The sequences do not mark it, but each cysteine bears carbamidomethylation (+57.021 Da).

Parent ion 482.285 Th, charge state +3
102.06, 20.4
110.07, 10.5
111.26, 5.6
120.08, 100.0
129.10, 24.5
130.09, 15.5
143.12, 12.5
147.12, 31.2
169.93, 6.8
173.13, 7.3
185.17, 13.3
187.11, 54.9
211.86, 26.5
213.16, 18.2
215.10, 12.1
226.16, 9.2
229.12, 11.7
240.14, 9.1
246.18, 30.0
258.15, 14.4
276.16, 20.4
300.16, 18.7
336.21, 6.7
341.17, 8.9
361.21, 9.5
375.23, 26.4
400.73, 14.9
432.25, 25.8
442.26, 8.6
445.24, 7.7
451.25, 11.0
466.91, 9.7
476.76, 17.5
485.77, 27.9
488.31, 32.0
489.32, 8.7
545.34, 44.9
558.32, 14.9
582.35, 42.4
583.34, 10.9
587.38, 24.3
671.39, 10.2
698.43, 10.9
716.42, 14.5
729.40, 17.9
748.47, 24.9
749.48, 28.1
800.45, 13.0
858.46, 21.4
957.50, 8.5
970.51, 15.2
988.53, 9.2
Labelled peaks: 147.12 (y1 +K) | 276.16 (y2 +E) | 375.23 (y3 +V) | 488.31 (y4 +L) | 587.38 (y5 +V) | 716.42 (y6 +E) | 432.25 (y7^2 +F) | 226.16 (b2 +KP) | 582.35 (b5 +WGL) | 729.40 (b6 +F) | 858.46 (b7 +E) | 957.50 (b8 +V) | 129.10 (y1-H2O) | 130.09 (y1-NH3) | 258.15 (y2-H2O) | 451.25 (b4-H2O) | 185.17 (int. VL-CO) | 213.16 (int. VL) | 229.12 (int. EV) | 341.17 (int. PWG) | 102.06 (immonium E) | 120.08 (immonium F)
Candidates, best first:
* KPWGLFEVLVEK | near certain, 99%
Modified residues: none; Formula: C71H109N15O17; Calculated mass: 1443.8126 Da; Intensity explained: 51%; Bonds covered: 8 of 11; From protein: SRSF protein kinase 1 (SRPK1, Q96SB4); Protein positions: 604-615; Peptide ends: one end was not made by the enzyme

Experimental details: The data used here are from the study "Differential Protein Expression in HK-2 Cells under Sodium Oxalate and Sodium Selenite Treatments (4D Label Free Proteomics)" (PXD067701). The sample is from Homo sapiens. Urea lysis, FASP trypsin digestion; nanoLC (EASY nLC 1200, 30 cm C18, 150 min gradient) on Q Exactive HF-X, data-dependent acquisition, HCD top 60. Experimental condition: strain: HK-2; material: cells; treatment: sodium oxalate. Digestion: trypsin. Ions fragmented via HCD.